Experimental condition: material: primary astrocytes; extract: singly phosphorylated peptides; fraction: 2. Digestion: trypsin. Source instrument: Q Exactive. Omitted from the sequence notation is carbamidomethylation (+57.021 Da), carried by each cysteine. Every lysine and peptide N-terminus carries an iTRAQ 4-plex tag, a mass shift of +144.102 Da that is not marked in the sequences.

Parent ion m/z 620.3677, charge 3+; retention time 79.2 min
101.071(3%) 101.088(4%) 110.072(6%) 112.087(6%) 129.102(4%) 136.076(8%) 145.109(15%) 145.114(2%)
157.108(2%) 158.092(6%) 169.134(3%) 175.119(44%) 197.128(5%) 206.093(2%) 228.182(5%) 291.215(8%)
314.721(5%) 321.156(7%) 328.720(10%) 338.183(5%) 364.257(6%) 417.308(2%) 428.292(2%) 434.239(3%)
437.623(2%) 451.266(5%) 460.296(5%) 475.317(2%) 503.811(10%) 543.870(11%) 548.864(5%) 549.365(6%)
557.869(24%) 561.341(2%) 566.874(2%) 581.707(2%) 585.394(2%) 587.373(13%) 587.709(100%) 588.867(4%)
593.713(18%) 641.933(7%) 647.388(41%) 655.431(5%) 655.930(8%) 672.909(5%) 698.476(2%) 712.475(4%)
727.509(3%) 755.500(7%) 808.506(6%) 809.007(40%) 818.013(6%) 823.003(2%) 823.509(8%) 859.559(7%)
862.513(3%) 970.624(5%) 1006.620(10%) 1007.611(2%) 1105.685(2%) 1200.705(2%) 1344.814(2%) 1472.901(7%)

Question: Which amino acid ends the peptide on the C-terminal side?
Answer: It is arginine (R).

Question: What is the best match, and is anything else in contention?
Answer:
  KVS(+79.97)AVSKPVLYR (99%)

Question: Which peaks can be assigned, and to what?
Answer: R-NH3 immonium = 112.087 | Y immonium = 136.076 | cleaved tag = 145.109 | y1-H2O+ = 157.108 | y1-NH3+ = 158.092 | int. PV-CO = 169.134 | y1+ = 175.119 | int. PV = 197.128 | y2-NH3+ = 321.156 | b4-H3PO4++ = 328.720 | y2+ = 338.183 | b1+ = 417.308 | y3-NH3+ = 434.239 | y3+ = 451.266 | y6++ = 460.296 | y7++ = 503.811 | b7-H3PO4++ = 557.869 | b3-H3PO4+ = 585.394 | precursor-H3PO4+++ = 587.709 | y9++ = 588.867 | y5+ = 647.388 | b9-H3PO4++ = 655.930 | y11-H3PO4++ = 672.909 | b10-H3PO4++ = 712.475 | b5-H3PO4+ = 755.500 | y7+ = 1006.620 | y8+ = 1105.685 | y11-H3PO4+ = 1344.814